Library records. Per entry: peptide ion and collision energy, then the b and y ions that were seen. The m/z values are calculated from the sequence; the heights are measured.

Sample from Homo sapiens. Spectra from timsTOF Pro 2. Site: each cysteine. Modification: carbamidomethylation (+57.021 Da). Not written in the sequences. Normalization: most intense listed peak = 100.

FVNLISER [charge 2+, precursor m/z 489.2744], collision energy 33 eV
830.473 [27] [y7]  731.405 [54] [y6]  617.362 [100] [y5]  504.278 [96] [y4]  474.271 [34] [b4]
391.194 [74] [y3]  361.187 [69] [b3]  304.162 [29] [y2]  247.144 [45] [b2]

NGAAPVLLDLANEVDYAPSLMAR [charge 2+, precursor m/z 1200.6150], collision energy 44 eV
1122.561 [100] [y10]  908.466 [11] [y8]  851.462 [49] [b9]  745.403 [87] [y7]  674.365 [64] [y6]
623.351 [22] [b7]  314.146 [66] [b4]

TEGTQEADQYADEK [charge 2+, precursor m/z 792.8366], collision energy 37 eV
1354.576 [63] [y12]  1196.507 [44] [y10]  1068.448 [74] [y9]  939.405 [98] [y8]  868.368 [60] [y7]
832.332 [59] [b8]  753.341 [47] [y6]  717.305 [42] [b7]  646.268 [98] [b6]  625.283 [86] [y5]
517.225 [72] [b5]  462.219 [93] [y4]  391.182 [100] [y3]  389.167 [88] [b4]  288.119 [67] [b3]
276.155 [57] [y2]  231.098 [11] [b2]

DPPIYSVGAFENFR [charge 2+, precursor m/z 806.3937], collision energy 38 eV
1399.700 [5] [y12]  1302.648 [20] [y11]  1290.600 [27] [b12]  1189.564 [47] [y10]  1176.557 [6] [b11]
1026.500 [46] [y9]  939.468 [38] [y8]  900.446 [32] [b9]  840.400 [100] [y7]  829.409 [9] [b8]
783.378 [23] [y6]  772.388 [20] [b7]  712.341 [14] [y5]  673.319 [14] [b6]  586.287 [56] [b5]
565.273 [33] [y4]  436.230 [19] [y3]  423.224 [68] [b4]  310.140 [32] [b3]  213.087 [53] [b2]

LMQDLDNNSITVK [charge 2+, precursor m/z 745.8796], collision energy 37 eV
1246.627 [31] [y11]  1118.569 [43] [y10]  1003.542 [17] [y9]  890.458 [54] [y8]  775.431 [38] [y7]
716.328 [38] [b6]  661.388 [38] [y6]  601.301 [41] [b5]  547.345 [37] [y5]  488.217 [58] [b4]
460.313 [51] [y4]  347.229 [80] [y3]  246.181 [100] [y2]

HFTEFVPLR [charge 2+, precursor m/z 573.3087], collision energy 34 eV
1008.551 [92] [y8]  861.483 [100] [y7]  761.362 [43] [b6]  760.435 [83] [y6]  662.293 [59] [b5]
631.393 [99] [y5]  484.324 [37] [y4]  386.182 [42] [b3]  385.256 [97] [y3]  285.135 [80] [b2]